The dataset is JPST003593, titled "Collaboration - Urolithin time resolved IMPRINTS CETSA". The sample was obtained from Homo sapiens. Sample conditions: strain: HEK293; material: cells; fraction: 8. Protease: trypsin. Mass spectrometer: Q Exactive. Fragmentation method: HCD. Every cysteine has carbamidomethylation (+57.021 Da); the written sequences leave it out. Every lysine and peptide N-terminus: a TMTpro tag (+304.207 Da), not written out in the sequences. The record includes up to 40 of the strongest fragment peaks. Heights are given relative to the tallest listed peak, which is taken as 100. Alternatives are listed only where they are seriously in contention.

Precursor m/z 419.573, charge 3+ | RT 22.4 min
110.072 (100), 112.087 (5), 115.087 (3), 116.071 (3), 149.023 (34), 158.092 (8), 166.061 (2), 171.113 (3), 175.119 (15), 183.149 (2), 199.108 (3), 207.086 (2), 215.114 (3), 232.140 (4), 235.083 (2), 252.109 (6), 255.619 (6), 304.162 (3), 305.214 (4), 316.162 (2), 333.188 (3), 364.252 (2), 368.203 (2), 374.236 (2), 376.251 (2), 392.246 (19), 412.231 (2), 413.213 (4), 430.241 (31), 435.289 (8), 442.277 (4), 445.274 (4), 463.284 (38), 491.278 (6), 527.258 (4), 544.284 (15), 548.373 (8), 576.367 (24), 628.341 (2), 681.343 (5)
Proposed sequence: SAIHNPTGR
Certainty: almost certain, 99%
PTMs: only the fixed ones
Chemical formula: C47[13C]7H90N16[15N]2O16
Calculated monoisotopic mass: 1255.6958 Da
Cleavages seen: 8 of 8
Protein: Protein arginine N-methyltransferase 5 (PRMT5, O14744)
Location: 623-631
Precursor neutral mass: 1255.697 Da
Specificity: one end was not made by the enzyme
Stretches of unproven order: none
Interpreted peaks: 175.119: y1 | 232.140: y2 | 333.188: y3 | 430.241: y4 | 544.284: y5 | 681.343: y6 | 392.246: b1 | 463.284: b2 | 576.367: b3 | 158.092: y1-17 | 215.114: y2-17 | 316.162: y3-17 | 412.231: y4-18 | 413.213: y4-17 | 527.258: y5-17 | 445.274: b2-18 | 364.252: a1 | 435.289: a2 | 548.373: a3 | 171.113: internal-PT-28 | 199.108: internal-PT | 252.109: internal-HN | 110.072: imm H | 112.087: imm R-17 | 305.214: intact tag